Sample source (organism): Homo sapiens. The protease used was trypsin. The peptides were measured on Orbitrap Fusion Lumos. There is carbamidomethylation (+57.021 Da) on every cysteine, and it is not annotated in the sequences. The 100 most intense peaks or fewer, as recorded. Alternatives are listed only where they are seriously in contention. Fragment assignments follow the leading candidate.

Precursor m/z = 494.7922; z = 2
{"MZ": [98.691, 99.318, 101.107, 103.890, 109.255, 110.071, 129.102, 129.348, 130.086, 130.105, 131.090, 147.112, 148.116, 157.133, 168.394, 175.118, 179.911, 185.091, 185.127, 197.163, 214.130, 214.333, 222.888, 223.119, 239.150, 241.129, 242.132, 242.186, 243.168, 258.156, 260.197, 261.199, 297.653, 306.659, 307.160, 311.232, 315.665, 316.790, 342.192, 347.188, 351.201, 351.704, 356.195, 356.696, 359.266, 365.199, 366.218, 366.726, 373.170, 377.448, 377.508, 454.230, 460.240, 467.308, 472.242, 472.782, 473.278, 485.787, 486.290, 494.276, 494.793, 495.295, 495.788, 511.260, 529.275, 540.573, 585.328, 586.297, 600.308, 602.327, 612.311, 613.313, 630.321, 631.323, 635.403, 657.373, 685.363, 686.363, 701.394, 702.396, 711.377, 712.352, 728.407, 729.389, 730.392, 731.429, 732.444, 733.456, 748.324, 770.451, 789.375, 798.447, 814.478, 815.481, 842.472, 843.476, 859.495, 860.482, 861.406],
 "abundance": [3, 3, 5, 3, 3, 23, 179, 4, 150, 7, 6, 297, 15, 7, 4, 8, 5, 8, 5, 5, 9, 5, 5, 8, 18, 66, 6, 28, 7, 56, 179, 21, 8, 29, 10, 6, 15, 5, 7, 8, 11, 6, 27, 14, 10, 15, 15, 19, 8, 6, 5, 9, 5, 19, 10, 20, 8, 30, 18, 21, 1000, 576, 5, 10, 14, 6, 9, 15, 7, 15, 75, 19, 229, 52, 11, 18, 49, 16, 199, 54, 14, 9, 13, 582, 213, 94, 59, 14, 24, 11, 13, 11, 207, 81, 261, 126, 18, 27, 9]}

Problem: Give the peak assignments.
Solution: 147.112 = y1 +K | 260.197 = y2 +I | 359.266 = y3 +V | 731.429 = y7 | 366.218 = y7^2 | 258.156 = b2 +TR | 529.275 = b5 +PSS | 630.321 = b6 +T | 315.665 = b6^2 | 729.389 = b7 +V | 365.199 = b7^2 | 842.472 = b8 +I | 129.102 = y1-18 | 130.086 = y1-17 | 242.186 = y2-18 | 243.168 = y2-17 | 241.129 = b2-17 | 511.260 = b5-18 | 612.311 = b6-18 | 306.659 = b6-18^2 | 711.377 = b7-18 | 356.195 = b7-18^2 | 602.327 = a6 | 701.394 = a7 | 814.478 = a8 | 485.787 = p-18^2 | 494.793 = p^2 | 185.091 = int PS | 373.170 = int PSST | 472.242 = int PSSTV | 585.328 = int PSSTVI | 101.107 = imm(K) | 130.105 = y1-18+i | 131.090 = y1-17+i | 148.116 = y1+i | 242.132 = b2-17+i | 261.199 = y2+i | 307.160 = b6-18^2+i | 356.696 = b7-18^2+i | 486.290 = p-18^2+i | 495.295 = p^2+i | 613.313 = b6-18+i | 631.323 = b6+i | 702.396 = a7+i | 730.392 = b7+i | 815.481 = a8+i | 843.476 = b8+i

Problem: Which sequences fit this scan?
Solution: TRPSSTVIK, 0.99

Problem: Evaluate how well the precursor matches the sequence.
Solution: Calc. m/z 494.7929, error -1.5 ppm.

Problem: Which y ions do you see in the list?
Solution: y1, y2, y3 and y7.

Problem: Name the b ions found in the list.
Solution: b2, b5, b6, b7 and b8.